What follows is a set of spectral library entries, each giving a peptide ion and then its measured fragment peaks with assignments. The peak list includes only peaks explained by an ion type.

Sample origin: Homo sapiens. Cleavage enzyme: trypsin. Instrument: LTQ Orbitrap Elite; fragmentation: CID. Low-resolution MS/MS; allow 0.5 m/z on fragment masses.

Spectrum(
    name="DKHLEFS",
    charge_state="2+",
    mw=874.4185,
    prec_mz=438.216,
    mzs=[226.09,244.11,253.10,371.89,380.85,385.84,429.41,494.30,495.30,605.35,623.35,624.35,632.34,633.33,770.38,771.44],
    intensities=[55,55,264,390,287,1000,797,197,90,67,332,128,112,60,100,47],
    label=["b2-H2O","b2","y2","y6-H2O^2","y6^2","b6^2","prec-H2O^2","b4","y4","b5-H2O","b5","b5+i","y5","y5+i","b6","b6+i"]
)
Chance of being right: 98%

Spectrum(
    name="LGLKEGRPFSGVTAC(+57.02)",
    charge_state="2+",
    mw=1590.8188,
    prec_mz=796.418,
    mzs=[351.24,523.32,541.27,621.36,672.11,707.68,736.46,754.52,755.60,787.32,838.37,998.50,1051.57,1052.53,1180.58,1181.62,1241.76],
    intensities=[108,167,114,343,536,1000,159,478,181,452,232,135,394,179,299,134,314],
    label=["y3","b5-H2O","b5","b12^2","b13^2","b14^2","b7-H2O","b7","b7+i","prec-H2O^2","y8","b9","y10","y10+i","y11","y11+i","b12"]
)
Chance of being right: 99%

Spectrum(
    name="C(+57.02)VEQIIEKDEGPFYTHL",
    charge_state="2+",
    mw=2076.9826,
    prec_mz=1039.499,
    mzs=[613.27,630.22,743.36,777.42,834.41,835.47,845.52,872.37,963.49,964.52,1078.40,1079.46,1098.44,1115.61,1116.55,1206.56,1207.54,1244.61,1335.60,1336.59,1448.67,1449.69,1708.79],
    intensities=[359,360,272,308,997,345,269,280,806,484,694,541,264,614,286,1000,341,358,774,588,855,628,325],
    label=["b5-NH3","b5","b6","y6","y7","y7+i","y14^2","b7","y8","y8+i","y9","y9+i","b9-NH3","b9","b9+i","y10","y10+i","b10","y11","y11+i","y12","y12+i","b14"]
)
Chance of being right: 99%

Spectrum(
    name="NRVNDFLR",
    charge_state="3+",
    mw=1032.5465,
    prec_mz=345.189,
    mzs=[120.03,175.08,242.72,271.18,288.21,300.20,332.79,370.24,373.56,382.38,435.35,550.39,599.32],
    intensities=[98,139,248,223,1000,560,198,128,375,383,352,165,222],
    label=["imm(F)","y1","b4^2","b2","y2","b5^2","y5^2","b3","b6^2","y6^2","y3","y4","b5"]
)
Chance of being right: 99%